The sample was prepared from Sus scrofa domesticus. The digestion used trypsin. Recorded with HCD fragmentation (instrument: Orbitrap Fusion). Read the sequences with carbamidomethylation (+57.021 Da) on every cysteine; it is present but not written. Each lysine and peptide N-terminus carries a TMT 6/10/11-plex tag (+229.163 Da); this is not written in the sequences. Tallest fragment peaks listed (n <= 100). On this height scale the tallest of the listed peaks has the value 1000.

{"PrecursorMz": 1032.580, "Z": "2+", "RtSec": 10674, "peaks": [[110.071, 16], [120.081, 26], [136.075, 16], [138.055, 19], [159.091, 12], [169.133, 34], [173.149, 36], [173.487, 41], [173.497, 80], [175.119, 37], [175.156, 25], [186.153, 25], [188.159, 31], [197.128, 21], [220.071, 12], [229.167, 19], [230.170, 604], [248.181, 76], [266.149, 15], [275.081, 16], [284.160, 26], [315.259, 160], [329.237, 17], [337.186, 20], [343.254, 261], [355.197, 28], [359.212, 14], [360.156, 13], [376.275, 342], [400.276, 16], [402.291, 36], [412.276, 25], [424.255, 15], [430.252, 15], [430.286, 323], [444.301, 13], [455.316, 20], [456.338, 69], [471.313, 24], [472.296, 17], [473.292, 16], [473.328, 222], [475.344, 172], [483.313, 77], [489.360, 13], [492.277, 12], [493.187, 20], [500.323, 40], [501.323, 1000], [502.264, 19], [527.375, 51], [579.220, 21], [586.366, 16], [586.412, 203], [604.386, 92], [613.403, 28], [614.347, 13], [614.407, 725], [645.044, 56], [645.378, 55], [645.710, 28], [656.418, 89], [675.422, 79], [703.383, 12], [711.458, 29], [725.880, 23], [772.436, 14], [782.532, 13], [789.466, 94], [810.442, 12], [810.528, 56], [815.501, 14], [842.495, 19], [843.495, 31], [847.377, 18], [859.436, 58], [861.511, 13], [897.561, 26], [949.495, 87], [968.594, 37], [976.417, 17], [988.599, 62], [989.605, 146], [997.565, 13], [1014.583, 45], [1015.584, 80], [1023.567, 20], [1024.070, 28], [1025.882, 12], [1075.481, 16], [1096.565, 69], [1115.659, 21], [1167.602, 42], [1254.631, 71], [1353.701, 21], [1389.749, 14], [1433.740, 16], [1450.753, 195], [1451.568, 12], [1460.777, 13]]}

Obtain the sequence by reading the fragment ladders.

With m/z 1032.580 and charge 2+, the precursor has a neutral mass of 2063.145 Da.

y series from the C-terminal end, starting value H2O + H+ (19.018):
y1 376.275: +357.257 = K(+229.16)
y2 475.344: +99.069 = V
y3 604.386: +129.042 = E
y4 675.422: +71.036 = A
y5 789.466: +114.044 = N
y6 949.495: +160.029 = C(+57.02)
y7 1096.565: +147.070 = F
y8 1167.602: +71.037 = A
y9 1254.631: +87.029 = S
y10 1353.701: +99.070 = V
y11 1450.753: +97.052 = P
Going from the last y ion to the whole peptide (MH+): 613.40 = an unread stretch

The b ladder begins at 1.007 (a proton) and is read from the N-terminus:
b1 343.254: +342.247 = L/I with the terminal +229.16
b2 430.286: +87.032 = S
b3 501.323: +71.037 = A
b4 614.407: +113.084 = L/I
b5 711.458: +97.051 = P
b6 810.528: +99.070 = V
b7 897.561: +87.033 = S
b8 968.594: +71.033 = A
b9 1115.659: +147.065 = F
b11 1389.749: +274.090 = a gap consistent with C(+57.02) + N
b12 1460.777: +71.028 = A
End of the b ladder to MH+ - H2O: 585.37 = an unread stretch

Match: LSAIPVSAFCNAEVK, calculated mass 2063.149 Da. The steps do not tell L from I, so the letters chosen there are not shown by the ladders.

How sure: 99%
Explained peaks:
- 501.323: b3
- 614.407: b4
- 230.170: cleaved tag
- 376.275: y1
- 430.286: b2
- 343.254: b1
- 473.328: a3
- 586.412: a4
- 1450.753: y11
- 475.344: y2
- 315.259: a1
- 789.466: y5
- 604.386: y3
- 949.495: y6
- 675.422: y4
- 483.313: b3-H2O
- 1254.631: y9
- 1096.565: y7
- 810.528: b6
- 1167.602: y8
- 968.594: b8
- 402.291: a2
- 169.133: internal PV-CO
- 711.458: b5
- 1024.070: precursor-NH3^2
- 355.197: internal PVSA
- 120.081: immonium F
- 284.160: internal PVS
- 897.561: b7
- 412.276: b2-H2O
- 725.880: y11^2
- 197.128: internal PV
- 1115.659: b9
- 1353.701: y10
- 493.187: internal AFCN
- 1023.567: precursor-H2O^2
- 502.264: internal PVSAF
- 275.081: internal CN
- 1433.740: y11-NH3
- 266.149: internal PVS-H2O
- 1389.749: b11
- 772.436: y5-NH3
- 1460.777: b12
- 782.532: a6